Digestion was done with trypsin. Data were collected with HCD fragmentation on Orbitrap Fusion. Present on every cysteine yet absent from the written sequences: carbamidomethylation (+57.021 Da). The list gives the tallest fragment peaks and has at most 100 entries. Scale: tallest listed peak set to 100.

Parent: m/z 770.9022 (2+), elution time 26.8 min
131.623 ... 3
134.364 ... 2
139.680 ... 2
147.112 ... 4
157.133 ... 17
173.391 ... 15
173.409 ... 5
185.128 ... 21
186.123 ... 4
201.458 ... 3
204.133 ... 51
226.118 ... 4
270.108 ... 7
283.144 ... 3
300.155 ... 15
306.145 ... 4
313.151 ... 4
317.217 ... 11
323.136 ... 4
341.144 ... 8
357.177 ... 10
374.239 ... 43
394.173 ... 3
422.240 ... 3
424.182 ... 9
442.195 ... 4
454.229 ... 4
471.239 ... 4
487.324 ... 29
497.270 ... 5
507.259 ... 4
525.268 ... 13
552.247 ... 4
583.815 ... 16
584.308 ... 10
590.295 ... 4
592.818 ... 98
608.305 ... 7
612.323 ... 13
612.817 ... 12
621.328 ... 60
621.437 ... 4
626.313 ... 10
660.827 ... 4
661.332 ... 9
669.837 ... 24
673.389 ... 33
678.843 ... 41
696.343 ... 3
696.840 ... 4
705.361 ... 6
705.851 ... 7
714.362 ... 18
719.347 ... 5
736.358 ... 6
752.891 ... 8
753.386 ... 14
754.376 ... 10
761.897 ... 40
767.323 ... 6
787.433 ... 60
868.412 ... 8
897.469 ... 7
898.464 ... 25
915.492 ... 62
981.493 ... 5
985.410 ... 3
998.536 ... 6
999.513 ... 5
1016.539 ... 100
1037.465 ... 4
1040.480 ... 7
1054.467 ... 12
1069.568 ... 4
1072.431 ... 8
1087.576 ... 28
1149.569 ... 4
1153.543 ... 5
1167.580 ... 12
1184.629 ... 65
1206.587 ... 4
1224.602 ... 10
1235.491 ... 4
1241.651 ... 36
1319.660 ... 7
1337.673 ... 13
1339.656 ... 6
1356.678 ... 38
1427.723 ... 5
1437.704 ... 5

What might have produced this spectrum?
LADGPATQNGELGLGK
Posterior probability: 99%
Also possible: none close

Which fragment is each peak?
y1 = 147.11, y2 = 204.13, y3 = 317.22, y4 = 374.24, y5 = 487.32, y7 = 673.39, y8 = 787.43, y9 = 915.49, y10 = 1016.54, y11 = 1087.58, y12 = 1184.63, y12++ = 592.82, y13 = 1241.65, y13++ = 621.33, y14 = 1356.68, y14++ = 678.84, y15 = 1427.72, y15++ = 714.36, b2 = 185.13, b3 = 300.16, b4 = 357.18, b5 = 454.23, b6 = 525.27, b7 = 626.31, b8 = 754.38, b9 = 868.41, b14 = 1337.67, y2-H2O = 186.12, y9-NH3 = 898.46, y10-H2O = 998.54, y10-NH3 = 999.51, y11-H2O = 1069.57, y12-H2O++ = 583.82, y12-NH3++ = 584.31, y13-H2O++ = 612.32, y13-NH3++ = 612.82, y14-NH3 = 1339.66, y14-H2O++ = 669.84, y15-H2O++ = 705.36, y15-NH3++ = 705.85, b6-H2O = 507.26, b7-H2O = 608.31, b8-H2O = 736.36, b11-NH3 = 1037.47, b13-H2O = 1206.59, b14-H2O = 1319.66, a2 = 157.13, a6 = 497.27, precursor-H2O++ = 761.90, int GPA = 226.12, int DGP = 270.11, int ADGP = 341.14

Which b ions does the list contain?
b2, b3, b4, b5, b6, b7, b8, b9 and b14.